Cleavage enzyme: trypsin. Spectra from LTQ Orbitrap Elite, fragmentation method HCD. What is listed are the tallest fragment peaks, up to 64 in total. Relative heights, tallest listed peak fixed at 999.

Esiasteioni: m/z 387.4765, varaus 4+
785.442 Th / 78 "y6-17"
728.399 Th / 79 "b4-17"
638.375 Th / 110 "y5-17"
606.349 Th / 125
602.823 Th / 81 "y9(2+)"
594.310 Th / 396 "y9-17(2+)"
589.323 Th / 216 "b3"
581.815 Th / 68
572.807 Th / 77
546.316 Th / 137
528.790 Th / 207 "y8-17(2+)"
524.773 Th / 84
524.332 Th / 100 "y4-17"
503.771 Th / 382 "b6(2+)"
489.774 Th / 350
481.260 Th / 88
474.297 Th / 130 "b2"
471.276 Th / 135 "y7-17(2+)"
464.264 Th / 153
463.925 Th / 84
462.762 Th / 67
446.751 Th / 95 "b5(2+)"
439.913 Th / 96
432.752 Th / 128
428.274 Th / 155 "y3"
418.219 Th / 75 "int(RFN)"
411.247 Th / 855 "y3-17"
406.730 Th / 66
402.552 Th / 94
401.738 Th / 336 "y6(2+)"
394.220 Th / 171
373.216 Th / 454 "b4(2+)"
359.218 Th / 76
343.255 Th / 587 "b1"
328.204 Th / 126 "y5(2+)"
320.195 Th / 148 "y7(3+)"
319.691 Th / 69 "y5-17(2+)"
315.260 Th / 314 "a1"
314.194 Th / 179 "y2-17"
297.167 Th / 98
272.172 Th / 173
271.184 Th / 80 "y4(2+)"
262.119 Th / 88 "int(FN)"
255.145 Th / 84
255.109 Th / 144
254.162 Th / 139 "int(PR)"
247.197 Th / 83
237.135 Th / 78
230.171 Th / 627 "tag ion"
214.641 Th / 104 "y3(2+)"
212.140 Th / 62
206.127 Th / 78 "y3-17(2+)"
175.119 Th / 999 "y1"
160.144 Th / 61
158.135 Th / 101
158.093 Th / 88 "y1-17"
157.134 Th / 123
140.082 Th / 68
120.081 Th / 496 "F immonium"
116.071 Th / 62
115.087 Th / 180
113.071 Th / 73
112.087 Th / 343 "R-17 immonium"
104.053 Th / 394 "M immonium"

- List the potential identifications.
  1) [+229.1629]-IMDRFNLPRR, 99%